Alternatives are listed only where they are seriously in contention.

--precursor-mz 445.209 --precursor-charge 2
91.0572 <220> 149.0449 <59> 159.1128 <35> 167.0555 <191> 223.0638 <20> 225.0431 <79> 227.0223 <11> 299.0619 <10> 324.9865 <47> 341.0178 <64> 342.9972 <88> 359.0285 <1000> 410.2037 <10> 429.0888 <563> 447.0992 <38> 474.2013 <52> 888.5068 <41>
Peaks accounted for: 159.11: a2, 410.20: y4-CH4SO, 474.20: y4
First choice: SVGTAPPNM[Oxidation] [0.60]; none of these [0.40]
Neutral mass: 888.403 Da

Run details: The sample was prepared from Homo sapiens. Sample conditions: run type: fraction series; strain: SK-N-MC expressing HLA-A*02:01; material: cells; health: Ewing sarcoma; treatment: untreated; extract: HLA class I peptides (bb7.2 immunoprecipitation); fraction: 1. Enzyme: none (no digestion step). Instrument | Orbitrap Fusion.